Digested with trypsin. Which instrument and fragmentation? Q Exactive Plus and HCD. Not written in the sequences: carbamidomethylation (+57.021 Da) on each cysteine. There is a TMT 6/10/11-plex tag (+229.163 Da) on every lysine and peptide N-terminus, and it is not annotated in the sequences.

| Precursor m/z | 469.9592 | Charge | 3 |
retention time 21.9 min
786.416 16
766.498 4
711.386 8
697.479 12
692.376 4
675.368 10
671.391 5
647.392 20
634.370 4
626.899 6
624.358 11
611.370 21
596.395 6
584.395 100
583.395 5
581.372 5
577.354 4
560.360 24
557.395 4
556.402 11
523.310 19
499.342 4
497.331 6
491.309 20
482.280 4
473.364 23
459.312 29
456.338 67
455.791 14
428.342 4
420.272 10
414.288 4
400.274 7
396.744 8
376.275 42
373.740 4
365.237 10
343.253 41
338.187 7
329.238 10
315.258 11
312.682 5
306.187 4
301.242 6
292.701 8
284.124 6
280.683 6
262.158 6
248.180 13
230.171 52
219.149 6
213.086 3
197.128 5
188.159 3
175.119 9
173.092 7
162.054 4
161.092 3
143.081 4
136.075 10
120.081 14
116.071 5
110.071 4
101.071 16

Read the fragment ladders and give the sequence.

Neutral mass 1406.856 Da (precursor m/z 469.9592, 3+).

y fragments, read from the C-terminus, starting with one water and one proton (19.018):
y1 376.275: +357.257 = K(+229.16)
y2 523.310: +147.035 = M(+15.99)
y3 624.358: +101.048 = T
y4 711.386: +87.028 = S
Delta mass, final y ion to intact peptide (MH+): 696.48 = an unassigned stretch

b ladder, starting at 1.007 for a proton, read from the N-terminus:
b1 343.253: +342.246 = L/I with the terminal +229.16
b2 456.338: +113.085 = L/I
b3 584.395: +128.057 = Q
b4 697.479: +113.084 = L/I

Match: LLQISTM(+15.99)K, calculated mass 1406.857 Da. Note that the steps do not separate L from I.

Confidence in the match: 0.99
Fragment assignments:
101.071: immonium Q
230.171: whole tag
262.158: y2++
280.683: y3-CH4SO++
312.682: y3++
315.258: a1
343.253: b1
376.275: y1
428.342: a2
456.338: b2
459.312: y2-CH4SO
523.310: y2
556.402: a3
560.360: y3-CH4SO
584.395: b3
624.358: y3
647.392: y4-CH4SO
697.479: b4
711.386: y4
766.498: b5-H2O